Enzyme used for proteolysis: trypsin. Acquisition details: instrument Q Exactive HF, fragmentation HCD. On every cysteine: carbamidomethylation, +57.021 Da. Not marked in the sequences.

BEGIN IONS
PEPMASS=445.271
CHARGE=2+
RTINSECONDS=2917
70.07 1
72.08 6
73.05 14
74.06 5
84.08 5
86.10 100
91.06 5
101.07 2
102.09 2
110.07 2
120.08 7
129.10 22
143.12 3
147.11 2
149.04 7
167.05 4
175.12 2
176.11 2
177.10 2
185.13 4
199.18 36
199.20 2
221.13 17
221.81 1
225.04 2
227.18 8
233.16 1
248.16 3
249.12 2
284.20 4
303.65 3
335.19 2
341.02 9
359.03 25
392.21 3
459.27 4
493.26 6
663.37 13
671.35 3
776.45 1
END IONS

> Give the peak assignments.
immonium T	74.06
immonium K-NH3	84.08
immonium L/I	86.10
y1-H2O	129.10
y1	147.11
a2	199.18
b2	227.18
y2	248.16
b3	284.20
y3	335.19
y4	392.21
y5	493.26
y7	663.37
y8	776.45

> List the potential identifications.
LLGLTGSTK
How sure: 99%

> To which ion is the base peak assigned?
m/z 86.10 = immonium L/I; the immonium ion of leucine or isoleucine.

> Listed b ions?
b2 and b3.